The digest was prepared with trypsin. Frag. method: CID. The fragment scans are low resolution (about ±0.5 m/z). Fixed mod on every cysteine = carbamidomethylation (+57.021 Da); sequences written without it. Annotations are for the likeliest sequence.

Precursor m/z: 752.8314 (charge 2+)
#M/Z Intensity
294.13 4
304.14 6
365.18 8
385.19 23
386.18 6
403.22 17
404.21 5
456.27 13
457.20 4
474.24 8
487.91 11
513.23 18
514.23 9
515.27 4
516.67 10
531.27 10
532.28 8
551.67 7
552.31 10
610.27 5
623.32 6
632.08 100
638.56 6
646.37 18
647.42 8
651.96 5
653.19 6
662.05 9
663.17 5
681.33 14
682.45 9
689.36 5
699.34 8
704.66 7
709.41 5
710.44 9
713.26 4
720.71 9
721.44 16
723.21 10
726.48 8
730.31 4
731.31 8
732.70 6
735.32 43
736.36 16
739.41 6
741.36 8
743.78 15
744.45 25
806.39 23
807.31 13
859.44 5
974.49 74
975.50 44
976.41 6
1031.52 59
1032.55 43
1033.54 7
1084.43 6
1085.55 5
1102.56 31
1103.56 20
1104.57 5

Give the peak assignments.
632.08 (y11^2), 974.49 (y8), 1031.52 (y9), 975.50 (y8 13C), 1032.55 (y9 13C), 1102.56 (y10), 385.19 (b3-H2O), 806.39 (y6), 1103.56 (y10 13C), 513.23 (b5-H2O), 646.37 (y5), 403.22 (b3 or y3), 743.78 (p-H2O^2), 681.33 (b7-H2O), 807.31 (y6 13C), 456.27 (b4-H2O), 487.91 (y8^2), 531.27 (b5), 647.42 (y5 13C), 532.28 (y4), 474.24 (b4), 699.34 (b7), 386.18 (b3-H2O 13C), 304.14 (y2), 1084.43 (b10-H2O), 610.27 (b6-H2O)

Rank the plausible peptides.
ELCAGPACNEVER - 99%

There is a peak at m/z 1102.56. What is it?
m/z 1102.56 corresponds to y10, i.e. the last 10 residues (AGPACNEVER), charge 1+.

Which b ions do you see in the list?
b4, b5 and b7.

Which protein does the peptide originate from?
C3 and PZP-like alpha-2-macroglobulin domain-containing protein 8 (CPAMD8, Q8IZJ3), residues 1670 to 1682.